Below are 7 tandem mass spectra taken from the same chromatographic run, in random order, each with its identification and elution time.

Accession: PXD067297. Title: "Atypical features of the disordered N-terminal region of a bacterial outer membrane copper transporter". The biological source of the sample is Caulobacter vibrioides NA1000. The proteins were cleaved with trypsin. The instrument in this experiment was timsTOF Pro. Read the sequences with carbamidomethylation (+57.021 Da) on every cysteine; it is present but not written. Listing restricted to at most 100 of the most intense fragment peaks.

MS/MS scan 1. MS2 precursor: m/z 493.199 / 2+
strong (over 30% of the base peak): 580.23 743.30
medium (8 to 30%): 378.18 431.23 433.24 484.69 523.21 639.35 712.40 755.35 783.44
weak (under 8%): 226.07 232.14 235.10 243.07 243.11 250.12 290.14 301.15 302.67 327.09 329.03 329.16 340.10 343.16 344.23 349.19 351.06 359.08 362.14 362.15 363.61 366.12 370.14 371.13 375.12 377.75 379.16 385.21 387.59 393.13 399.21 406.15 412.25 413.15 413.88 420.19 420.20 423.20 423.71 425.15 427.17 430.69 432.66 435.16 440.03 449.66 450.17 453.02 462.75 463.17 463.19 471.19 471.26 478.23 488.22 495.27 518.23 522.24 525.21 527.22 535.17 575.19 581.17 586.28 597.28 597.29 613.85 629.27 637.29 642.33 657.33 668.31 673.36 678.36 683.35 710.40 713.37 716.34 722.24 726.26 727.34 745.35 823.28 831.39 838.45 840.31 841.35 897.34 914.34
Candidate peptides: {"AGNYGMCGR": 0.90}
Annotation: y2+ at 232.14; b3+ at 243.11; b5+ at 463.19; precursor-NH3++ at 484.69; y4+ at 523.21; y5+ at 580.23; y6-NH3+ at 726.26; y6+ at 743.30; y7-NH3+ at 840.31; y8-NH3+ at 897.34
Retention time: 15.8 min

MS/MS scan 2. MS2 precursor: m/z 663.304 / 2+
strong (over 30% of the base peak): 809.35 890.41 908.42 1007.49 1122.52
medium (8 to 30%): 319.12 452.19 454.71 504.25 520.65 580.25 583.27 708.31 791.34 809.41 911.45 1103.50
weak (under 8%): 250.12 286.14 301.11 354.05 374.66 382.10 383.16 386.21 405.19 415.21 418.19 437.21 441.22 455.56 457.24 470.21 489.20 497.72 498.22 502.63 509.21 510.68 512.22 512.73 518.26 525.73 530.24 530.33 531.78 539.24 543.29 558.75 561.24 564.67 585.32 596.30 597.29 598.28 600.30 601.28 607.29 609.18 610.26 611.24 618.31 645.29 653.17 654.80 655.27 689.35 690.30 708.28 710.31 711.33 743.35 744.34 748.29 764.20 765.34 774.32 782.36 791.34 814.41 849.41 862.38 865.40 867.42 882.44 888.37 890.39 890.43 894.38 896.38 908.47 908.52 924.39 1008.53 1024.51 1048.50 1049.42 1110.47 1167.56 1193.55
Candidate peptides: {"GAAHDGAQTVVDAN": 0.99}
Annotation: int(VDA) at 286.14; y3-H2O+ at 301.11; y3+ at 319.12; y4+ at 418.19; b5+ at 452.19; b10++ at 454.71; b11++ at 504.25; b6+ at 509.21; b7+ at 580.25; b13++ at 597.29; y6-H2O+ at 600.30; y6-NH3+ at 601.28; y6+ at 618.31; precursor-NH3++ at 654.80; b8-H2O+ at 690.30; b8+ at 708.31; b9-H2O+ at 791.34; b9+ at 809.35; b10-H2O+ at 890.41; b10+ at 908.42; b11+ at 1007.49; b12+ at 1122.52; b13+ at 1193.55
Retention time: 17.2 min

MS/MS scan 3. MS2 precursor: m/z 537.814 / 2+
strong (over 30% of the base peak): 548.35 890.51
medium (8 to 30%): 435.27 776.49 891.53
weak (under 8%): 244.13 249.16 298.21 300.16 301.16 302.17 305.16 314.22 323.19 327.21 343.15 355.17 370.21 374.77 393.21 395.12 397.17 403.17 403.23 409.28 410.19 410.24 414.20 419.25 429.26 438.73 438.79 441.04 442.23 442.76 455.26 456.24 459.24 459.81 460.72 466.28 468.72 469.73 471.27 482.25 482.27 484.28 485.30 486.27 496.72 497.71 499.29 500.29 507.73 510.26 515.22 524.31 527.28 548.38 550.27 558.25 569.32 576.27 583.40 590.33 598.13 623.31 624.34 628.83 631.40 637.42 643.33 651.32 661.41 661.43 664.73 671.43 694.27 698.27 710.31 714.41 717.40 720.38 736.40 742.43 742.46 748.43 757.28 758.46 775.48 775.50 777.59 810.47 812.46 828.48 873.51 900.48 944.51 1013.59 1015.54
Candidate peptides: {"AIDNLLLFR": 0.98}
Annotation: b3+ at 300.16; y2-NH3+ at 305.16; b4-NH3+ at 397.17; b4+ at 414.20; y3+ at 435.27; a5+ at 499.29; b5+ at 527.28; y4+ at 548.35; y5+ at 661.43; y6-NH3+ at 758.46; y6+ at 775.48; y7+ at 890.51
Retention time: 50.7 min

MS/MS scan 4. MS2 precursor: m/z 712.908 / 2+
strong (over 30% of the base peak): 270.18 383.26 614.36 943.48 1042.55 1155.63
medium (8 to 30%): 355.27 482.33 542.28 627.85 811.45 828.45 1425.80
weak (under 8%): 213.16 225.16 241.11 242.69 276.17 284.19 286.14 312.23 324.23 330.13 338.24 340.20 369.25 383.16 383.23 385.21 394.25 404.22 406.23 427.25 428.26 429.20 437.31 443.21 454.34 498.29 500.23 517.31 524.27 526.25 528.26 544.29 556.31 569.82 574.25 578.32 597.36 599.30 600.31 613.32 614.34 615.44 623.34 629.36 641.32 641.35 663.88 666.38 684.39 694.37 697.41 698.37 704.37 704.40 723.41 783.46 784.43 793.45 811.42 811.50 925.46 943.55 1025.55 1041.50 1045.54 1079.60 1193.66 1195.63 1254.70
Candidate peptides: {"VAVIVDDVPLGATR": 0.99}
Annotation: b3+ at 270.18; y2+ at 276.17; int(VIV) at 312.23; int(VDD) at 330.13; a4+ at 355.27; b4+ at 383.26; y4+ at 404.22; int(VIVD) at 427.25; int(VDDV) at 429.20; int(IVDD) at 443.21; a5+ at 454.34; b5+ at 482.33; y5+ at 517.31; y11++ at 578.32; b6+ at 597.36; y6+ at 614.36; y12++ at 627.85; b7-H2O+ at 694.37; precursor-NH3++ at 704.40; a8+ at 783.46; b8-H2O+ at 793.45; y8-NH3+ at 811.42; b8+ at 811.45; y8+ at 828.45; y9-H2O+ at 925.46; y9+ at 943.48; y10+ at 1042.55; y11+ at 1155.63; y12+ at 1254.70
Retention time: 40.0 min

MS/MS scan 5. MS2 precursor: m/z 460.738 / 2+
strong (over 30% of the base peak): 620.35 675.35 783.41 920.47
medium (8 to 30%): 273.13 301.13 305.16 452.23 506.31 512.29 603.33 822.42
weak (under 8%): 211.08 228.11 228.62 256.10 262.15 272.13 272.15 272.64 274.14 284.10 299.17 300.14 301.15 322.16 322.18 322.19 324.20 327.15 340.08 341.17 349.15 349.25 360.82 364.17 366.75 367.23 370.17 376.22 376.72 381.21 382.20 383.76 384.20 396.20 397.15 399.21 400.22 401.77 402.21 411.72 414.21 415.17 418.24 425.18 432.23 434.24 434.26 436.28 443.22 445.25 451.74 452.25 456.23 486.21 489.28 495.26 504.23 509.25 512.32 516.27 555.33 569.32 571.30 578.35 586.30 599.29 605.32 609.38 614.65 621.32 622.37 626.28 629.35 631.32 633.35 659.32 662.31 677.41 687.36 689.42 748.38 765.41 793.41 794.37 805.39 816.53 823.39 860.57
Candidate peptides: {"HYNAIFR": 0.95}
Annotation: a2+ at 273.13; int(NAI) at 299.17; b2+ at 301.13; y2-NH3+ at 305.16; y2+ at 322.18; int(YNA) at 349.15; b3-H2O+ at 397.15; b3+ at 415.17; y3-NH3+ at 418.24; precursor-H2O++ at 451.74; precursor-NH3++ at 452.23; b4+ at 486.21; y4-NH3+ at 489.28; y4+ at 506.31; a5+ at 571.30; b5+ at 599.29; y5-NH3+ at 603.33; y5+ at 620.35; y6+ at 783.41; precursor+ at 920.47
Retention time: 22.4 min

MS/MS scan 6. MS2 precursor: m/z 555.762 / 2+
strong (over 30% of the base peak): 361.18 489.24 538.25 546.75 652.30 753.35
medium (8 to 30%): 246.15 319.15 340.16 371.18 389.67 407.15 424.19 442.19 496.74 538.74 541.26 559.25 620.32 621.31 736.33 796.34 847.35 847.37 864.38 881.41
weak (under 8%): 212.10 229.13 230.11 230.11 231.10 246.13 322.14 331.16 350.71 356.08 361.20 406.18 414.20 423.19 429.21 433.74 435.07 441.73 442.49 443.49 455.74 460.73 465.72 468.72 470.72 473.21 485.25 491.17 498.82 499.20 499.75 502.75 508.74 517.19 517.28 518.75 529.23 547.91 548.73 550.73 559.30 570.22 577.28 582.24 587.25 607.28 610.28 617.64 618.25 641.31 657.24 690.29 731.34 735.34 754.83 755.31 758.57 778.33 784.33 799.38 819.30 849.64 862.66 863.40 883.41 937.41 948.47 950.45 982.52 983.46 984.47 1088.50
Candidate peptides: {"QTQTYQDAR": 0.99}
Annotation: b2-H2O+ at 212.10; y2-NH3+ at 229.13; b2+ at 230.11; y2+ at 246.15; b3-H2O+ at 340.16; y3+ at 361.18; int(YQD) at 407.15; b4-NH3+ at 442.19; y4+ at 489.24; precursor-H2O++ at 546.75; y5+ at 652.30; y6-H2O+ at 735.34; y6-NH3+ at 736.33; y6+ at 753.35; b7-H2O+ at 847.35; y7-H2O+ at 863.40; y7-NH3+ at 864.38; y7+ at 881.41
Retention time: 12.8 min

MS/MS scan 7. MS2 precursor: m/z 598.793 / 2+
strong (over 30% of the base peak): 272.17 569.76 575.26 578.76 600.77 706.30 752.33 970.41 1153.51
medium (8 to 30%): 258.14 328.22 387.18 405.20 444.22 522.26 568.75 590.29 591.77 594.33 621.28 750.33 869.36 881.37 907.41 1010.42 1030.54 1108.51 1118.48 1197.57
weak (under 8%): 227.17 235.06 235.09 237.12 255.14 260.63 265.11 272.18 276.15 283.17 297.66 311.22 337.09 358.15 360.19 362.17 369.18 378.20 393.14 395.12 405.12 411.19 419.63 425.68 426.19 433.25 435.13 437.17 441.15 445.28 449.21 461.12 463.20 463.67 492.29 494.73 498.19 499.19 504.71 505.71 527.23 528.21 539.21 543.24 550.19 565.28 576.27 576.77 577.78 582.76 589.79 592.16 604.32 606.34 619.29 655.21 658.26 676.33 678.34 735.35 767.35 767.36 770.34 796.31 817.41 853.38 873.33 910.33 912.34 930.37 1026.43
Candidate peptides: {"LLTYMMGDPR": 0.99}
Annotation: b2+ at 227.17; y2+ at 272.17; b3+ at 328.22; y7-H2O++ at 426.19; y4+ at 444.22; y5+ at 575.26; precursor-H2O++ at 589.79; precursor-NH3++ at 590.29; b5-H2O+ at 604.32; y6+ at 706.30; b6-H2O+ at 735.35; y7+ at 869.36; b8-H2O+ at 907.41; y8+ at 970.41
Retention time: 34.3 min